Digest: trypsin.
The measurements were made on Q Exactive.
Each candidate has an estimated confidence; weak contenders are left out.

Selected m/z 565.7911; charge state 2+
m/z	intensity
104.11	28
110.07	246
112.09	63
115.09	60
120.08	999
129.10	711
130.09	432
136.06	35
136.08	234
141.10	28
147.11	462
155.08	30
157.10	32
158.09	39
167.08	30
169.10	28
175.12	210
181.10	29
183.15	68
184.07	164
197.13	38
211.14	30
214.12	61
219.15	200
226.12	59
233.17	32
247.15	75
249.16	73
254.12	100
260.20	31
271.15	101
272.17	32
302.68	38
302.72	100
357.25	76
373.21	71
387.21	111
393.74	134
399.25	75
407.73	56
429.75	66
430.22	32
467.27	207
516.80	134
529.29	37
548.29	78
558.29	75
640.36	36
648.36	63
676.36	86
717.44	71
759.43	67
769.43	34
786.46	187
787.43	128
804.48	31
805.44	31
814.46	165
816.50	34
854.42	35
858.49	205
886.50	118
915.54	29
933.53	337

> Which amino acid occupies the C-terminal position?
Lysine, written K.

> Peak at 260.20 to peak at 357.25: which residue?
The observed gap, 97.05, agrees with the residue mass of proline (P), 97.05.

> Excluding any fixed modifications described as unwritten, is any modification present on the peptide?
Yes; phosphorylation on S3.

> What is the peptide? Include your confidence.
VFS(+79.97)GRFPIK
Probability correct: 99%

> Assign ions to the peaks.
112.09: immonium R-NH3; 120.08: immonium F; 129.10: y(1)-H2O; 130.09: y(1)-NH3; 147.11: y(1); 183.15: internal-PI-CO; 211.14: internal-PI; 219.15: a(2); 247.15: b(2); 260.20: y(2); 357.25: y(3); 387.21: b(7)-H3PO4++; 393.74: y(7)-H3PO4++; 467.27: y(8)-H3PO4++; 516.80: precursor-H3PO4++; 529.29: b(5)-H3PO4; 676.36: b(6)-H3PO4; 717.44: y(6); 786.46: y(7)-H3PO4; 933.53: y(8)-H3PO4

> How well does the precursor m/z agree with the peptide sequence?
The calculated m/z comes out at 565.7915, for an error of -0.8 ppm.

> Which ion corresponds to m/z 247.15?
m/z 247.15 is labelled b(2), which refers to the first 2 residues (VF), charge 1+.